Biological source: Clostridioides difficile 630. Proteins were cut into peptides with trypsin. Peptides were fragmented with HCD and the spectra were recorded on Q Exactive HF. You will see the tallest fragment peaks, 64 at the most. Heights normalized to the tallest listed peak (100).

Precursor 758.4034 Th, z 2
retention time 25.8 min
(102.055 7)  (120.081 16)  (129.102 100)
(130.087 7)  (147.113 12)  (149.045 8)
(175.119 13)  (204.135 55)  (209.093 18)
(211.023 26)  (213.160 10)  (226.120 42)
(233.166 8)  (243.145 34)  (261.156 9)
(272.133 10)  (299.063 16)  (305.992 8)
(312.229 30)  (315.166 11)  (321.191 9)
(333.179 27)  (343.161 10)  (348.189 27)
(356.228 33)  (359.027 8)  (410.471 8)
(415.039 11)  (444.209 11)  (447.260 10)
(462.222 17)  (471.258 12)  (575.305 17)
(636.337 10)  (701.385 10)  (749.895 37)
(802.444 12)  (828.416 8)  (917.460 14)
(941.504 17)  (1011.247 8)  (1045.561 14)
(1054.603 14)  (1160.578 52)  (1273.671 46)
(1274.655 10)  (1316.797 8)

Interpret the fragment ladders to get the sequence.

Precursor (2+) at m/z 758.4034: neutral mass 1514.792 Da.

The y ions, taken from the C-terminus, build up from water plus a proton (19.018):
y1 147.113: +128.095 = K
y2 204.135: +57.022 = G
y3 333.179: +129.044 = E
y4 462.222: +129.043 = E
y5 575.305: +113.083 = L/I
y7 802.444: +227.139 = a gap that could be A + R, or L/I + N, or Q + V
y8 917.460: +115.016 = D
y9 1045.561: +128.101 = K
y10 1160.578: +115.017 = D
y11 1273.671: +113.093 = L/I
From the last y ion to the intact peptide (MH+): 242.13 = a gap that could be E + L/I, or K + N

b series, N-terminal residue first, counted from a proton (1.007):
b2 243.145: +242.138 = a gap that could be E + L/I, or K + N
b3 356.228: +113.083 = L/I
b4 471.258: +115.030 = D
b? 828.416: +357.158 = a gap, left open
b? 941.504: +113.088 = L/I
b? 1054.603: +113.099 = L/I

Across the two ladders, b 828.416 to the complement of y 802.444: 114.05 = N

From these steps alone: <242.138>LDKDNLLEEGK. Leu and Ile weigh the same, so both are written L.

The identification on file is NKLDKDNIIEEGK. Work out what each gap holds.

The gap of 242.138 is NK, calculated 242.138.
The peptide's calculated mass is 1514.794 Da.

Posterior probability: 99%
Assigned peaks: 102.06 is immonium E, 129.10 is y_1-H2O, 130.09 is y_1-NH3, 147.11 is y_1, 204.14 is y_2, 226.12 is b_2-NH3, 243.15 is b_2, 315.17 is y_3-H2O, 333.18 is y_3, 343.16 is int(DNI), 356.23 is b_3, 444.21 is y_4-H2O, 462.22 is y_4, 471.26 is b_4, 575.31 is y_5, 701.39 is y_12^2, 749.90 is parent-NH3^2, 802.44 is y_7, 828.42 is b_7, 917.46 is y_8, 941.50 is b_8, 1045.56 is y_9, 1054.60 is b_9, 1160.58 is y_10, 1273.67 is y_11